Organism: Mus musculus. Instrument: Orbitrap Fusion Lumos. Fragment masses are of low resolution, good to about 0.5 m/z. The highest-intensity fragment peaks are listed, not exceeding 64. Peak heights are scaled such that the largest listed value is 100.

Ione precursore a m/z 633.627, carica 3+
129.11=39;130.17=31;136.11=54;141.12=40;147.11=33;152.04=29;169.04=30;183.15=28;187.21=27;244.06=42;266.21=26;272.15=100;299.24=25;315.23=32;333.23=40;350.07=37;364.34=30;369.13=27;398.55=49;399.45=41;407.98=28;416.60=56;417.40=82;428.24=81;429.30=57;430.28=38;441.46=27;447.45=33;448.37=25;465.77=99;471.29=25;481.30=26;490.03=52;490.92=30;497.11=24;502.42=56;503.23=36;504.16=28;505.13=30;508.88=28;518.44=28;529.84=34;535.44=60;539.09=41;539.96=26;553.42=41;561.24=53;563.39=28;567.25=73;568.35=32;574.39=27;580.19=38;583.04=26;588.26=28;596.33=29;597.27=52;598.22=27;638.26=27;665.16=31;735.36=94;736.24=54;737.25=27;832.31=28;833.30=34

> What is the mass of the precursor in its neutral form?
1897.859 Da, which is the difference m/z − 1.00728 multiplied by 3.

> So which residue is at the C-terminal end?
Residue: arginine (R).

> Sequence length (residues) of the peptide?
19 residues in total.

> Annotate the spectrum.
187.21: b2+, 244.06: b3+, 272.15: y2+, 567.25: y5-H3PO4+, 638.26: y6-H3PO4+, 665.16: y5+, 735.36: y14++ or y7-H3PO4+, 832.31: y8-H3PO4+, 833.30: y7+

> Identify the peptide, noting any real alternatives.
GEGVSQVGPGTPPAPES(ph)PR (prob. 99%)

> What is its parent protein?
182 kDa tankyrase-1-binding protein (Tnks1bp1, P58871), residues 523 to 541.

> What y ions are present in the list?
y2, y5 and y7.

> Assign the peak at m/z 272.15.
m/z 272.15 is due to y2+, that is, the last 2 residues (PR), charge 1+.

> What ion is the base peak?
The identity of the m/z 272.15 peak is y2+: the last 2 residues (PR), charge 1+.